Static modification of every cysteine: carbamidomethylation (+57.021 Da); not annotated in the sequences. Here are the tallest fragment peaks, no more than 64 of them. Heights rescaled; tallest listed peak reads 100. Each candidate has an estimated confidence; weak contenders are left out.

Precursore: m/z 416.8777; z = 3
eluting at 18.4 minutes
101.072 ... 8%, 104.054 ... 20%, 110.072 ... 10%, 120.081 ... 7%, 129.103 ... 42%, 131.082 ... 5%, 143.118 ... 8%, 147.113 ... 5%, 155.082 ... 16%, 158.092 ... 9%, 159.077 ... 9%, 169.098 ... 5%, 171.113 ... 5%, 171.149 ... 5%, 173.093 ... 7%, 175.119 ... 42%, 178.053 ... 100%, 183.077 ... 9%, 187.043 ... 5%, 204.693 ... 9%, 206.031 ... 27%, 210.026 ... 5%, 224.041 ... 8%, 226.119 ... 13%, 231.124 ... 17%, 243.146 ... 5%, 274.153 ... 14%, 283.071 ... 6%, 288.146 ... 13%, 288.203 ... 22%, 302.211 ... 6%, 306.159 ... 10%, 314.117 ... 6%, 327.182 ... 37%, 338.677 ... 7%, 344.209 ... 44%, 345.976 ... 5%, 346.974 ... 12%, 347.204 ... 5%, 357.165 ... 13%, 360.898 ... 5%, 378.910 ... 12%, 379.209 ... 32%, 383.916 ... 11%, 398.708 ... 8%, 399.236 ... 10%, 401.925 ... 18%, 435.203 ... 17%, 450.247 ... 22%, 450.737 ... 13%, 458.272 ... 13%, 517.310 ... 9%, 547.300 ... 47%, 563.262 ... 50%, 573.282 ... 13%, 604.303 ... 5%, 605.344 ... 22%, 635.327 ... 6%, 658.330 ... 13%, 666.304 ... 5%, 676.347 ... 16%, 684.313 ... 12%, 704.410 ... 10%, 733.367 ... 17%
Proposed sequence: EAMNKQPAGFR
Confidence in the match: probable
Other contenders: nothing close
Formula: C53H85N17O16S
Intensity explained: 28%
Bond coverage: 4 of 10
Source protein: Intermembrane lipid transfer protein VPS13A (VPS13A, Q96RL7)
Observed mass: 1247.611 Da
Annotation: {"y5": 547.300, "y1": 175.119, "y3": 379.209, "y4": 450.247, "imm. M": 104.054, "y5^2+": 274.153, "internal PAG": 226.119, "y6-NH3": 658.330, "y8-NH3^2+": 450.737, "b6-H2O": 684.313, "b2-H2O": 183.077, "y1-NH3": 158.092, "imm. Q": 101.072, "imm. F": 120.081, "a2": 173.093, "b3-H2O": 314.117}
Probably co-isolated: TGIQEMR, 2+, precursor 417.71. Ions: b2 159.077, y2 306.159, y3 435.203, y4 563.262, y5 676.347, y6 733.367

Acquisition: The biological source of the sample is Homo sapiens. Sample details: strain: NB4; material: cells; extract: neutravidin pulldown of biotinylated proteins; method: BioID, label-free DDA, Q Exactive HF-X. The protease here was trypsin. MS2 fragmentation method: HCD.